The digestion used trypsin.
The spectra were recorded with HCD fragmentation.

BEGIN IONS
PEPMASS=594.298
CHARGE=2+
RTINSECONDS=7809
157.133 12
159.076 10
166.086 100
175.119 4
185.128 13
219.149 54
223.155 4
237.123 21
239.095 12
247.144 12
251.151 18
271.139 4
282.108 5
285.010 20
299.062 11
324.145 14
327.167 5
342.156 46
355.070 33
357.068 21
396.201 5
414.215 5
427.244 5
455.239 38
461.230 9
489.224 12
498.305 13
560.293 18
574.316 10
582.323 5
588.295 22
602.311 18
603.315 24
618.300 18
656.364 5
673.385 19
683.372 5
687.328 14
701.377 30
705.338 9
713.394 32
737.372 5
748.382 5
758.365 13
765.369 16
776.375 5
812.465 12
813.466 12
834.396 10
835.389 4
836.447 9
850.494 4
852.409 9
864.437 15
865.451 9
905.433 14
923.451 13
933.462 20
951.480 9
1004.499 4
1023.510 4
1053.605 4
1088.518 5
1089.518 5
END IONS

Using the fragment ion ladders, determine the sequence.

The 2+ precursor at m/z 594.298 corresponds to a neutral mass of 1186.581 Da.

y series read C-terminus first; origin at water plus a proton (19.018):
y1 166.086: +147.068 = F
y2 237.123: +71.037 = A
y ion 737.372: +500.249 = a gap that this step does not resolve
y ion 1088.518: +351.146 = a gap that this step does not resolve
Subtract the last y ion from the whole peptide (MH+): 99.07 = V

b series, read from the N-terminus, starting from a proton (1.007):
b2 247.144: +246.137 = a gap that fits F + V (order open)
b ion 588.295: +341.151 = a gap that this step does not resolve
b ion 701.377: +113.082 = L/I
b ion 864.437: +163.060 = Y
b ion 951.480: +87.043 = S
Difference between MH+ less water and the last b ion: 218.10 = a gap that fits A + F (order open)

Joining the ladders at b 247.144 and y 1088.518: 147.07 = F
Joining the ladders at b 247.144 and y 737.372: 204.08 = a gap that fits F + G (order open)
Joining the ladders at b 588.295 and y 737.372: 137.07 = H

From these steps alone: VF{204.08}HLYSAF. Each L may be isoleucine.

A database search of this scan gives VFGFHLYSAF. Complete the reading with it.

- GF: calculated 204.090, observed 204.08
Whole peptide: calculated 1186.581 Da, measured 1186.581.

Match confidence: high, 99%
Peaks accounted for: y1 = 166.086 | a2 = 219.149 | y2 = 237.123 | b2 = 247.144 | int(GFH) = 342.156 | int(HLY) = 414.215 | int(GFHL) = 455.239 | int(FGFH) = 489.224 | b5 = 588.295 | a6 = 673.385 | b6-H2O = 683.372 | b6 = 701.377 | y6 = 737.372 | a7 = 836.447 | b7 = 864.437 | y8-H2O = 923.451 | b8-H2O = 933.462 | b8 = 951.480 | b9-H2O = 1004.499 | y9 = 1088.518 | y9+i = 1089.518